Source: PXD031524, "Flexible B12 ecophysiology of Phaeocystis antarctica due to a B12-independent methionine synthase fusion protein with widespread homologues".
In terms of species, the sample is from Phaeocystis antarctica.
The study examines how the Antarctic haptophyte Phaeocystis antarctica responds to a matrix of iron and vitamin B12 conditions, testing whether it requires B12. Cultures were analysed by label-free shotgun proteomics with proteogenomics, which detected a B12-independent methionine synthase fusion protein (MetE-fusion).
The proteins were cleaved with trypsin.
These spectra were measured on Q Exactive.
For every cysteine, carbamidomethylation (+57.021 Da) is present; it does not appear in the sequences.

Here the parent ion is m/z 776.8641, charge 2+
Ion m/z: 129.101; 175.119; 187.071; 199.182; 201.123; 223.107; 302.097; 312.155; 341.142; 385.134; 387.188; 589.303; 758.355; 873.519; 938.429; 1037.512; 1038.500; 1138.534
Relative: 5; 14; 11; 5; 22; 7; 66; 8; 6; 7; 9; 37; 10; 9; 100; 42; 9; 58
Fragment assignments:
mz,ion
175.12,y1
589.30,y5
938.43,y8
187.07,b2
302.10,b3
201.12,internal-TV
Best match: GEDITVYGEGQQTR (very strong)
Formula: C64H101N19O26
Calculated mass: 1551.7165 Da
Source protein: NAD-dependent epimerase/dehydratase domain-containing protein (PANT1444_LOCUS9660, A0A7S0EJQ0)
Species: Phaeocystis antarctica
Measured neutral mass: 1551.714 Da
Order not shown by the fragments: G1-E2, I4-V6, Y7-E9, G10-T13